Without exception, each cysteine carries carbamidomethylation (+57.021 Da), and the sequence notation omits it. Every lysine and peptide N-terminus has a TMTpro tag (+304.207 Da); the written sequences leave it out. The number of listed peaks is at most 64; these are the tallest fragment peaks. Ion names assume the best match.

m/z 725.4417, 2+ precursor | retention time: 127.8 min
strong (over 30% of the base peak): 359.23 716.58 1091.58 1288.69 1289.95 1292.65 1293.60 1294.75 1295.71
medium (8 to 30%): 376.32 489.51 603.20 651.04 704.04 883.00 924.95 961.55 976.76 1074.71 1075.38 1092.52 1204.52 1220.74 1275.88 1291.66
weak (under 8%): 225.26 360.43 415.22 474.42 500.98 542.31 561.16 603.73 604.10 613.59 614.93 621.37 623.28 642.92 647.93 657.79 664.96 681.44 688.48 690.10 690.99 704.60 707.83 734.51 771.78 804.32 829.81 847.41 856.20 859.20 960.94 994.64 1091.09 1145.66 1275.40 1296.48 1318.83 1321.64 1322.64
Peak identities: 359.23 y3, 474.42 y4, 621.37 y5, 734.51 y6, 961.55 y8, 1074.71 y9, 376.32 b1, 489.51 b2, 829.81 b5, 976.76 b6, 1091.58 b7, 1204.52 b8, 1275.88 b9, 688.48 a4, 603.20 b3 or y5-H2O, 360.43 y3 13C, 1092.52 b7 13C
Best match: AINLLFDIAR
Confidence: 99%
PTMs: only the fixed ones
Monoisotopic mass: 1448.8676 Da
Precursor error: +0.9 ppm
Matched intensity: 32%
Bond coverage: 8 of 9
Protein: Protein zer-1 homolog (Zer1, Q80ZJ6)
Location: 387-396
Organism: Mus musculus
Measured neutral mass: 1448.869 Da
Order not shown by the fragments: N3-L4

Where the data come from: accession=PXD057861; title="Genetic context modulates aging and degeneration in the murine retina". Species: Mus musculus. Experimental condition: material: retina; mixed conditions: nine mouse strains at 4, 12 and 18 months, both sexes, plus pooled carrier channel. The protein sample was treated with trypsin for digestion. Fragmentation was carried out by CID, with Orbitrap Eclipse as the instrument. The fragment scans are low resolution (about ±0.5 m/z).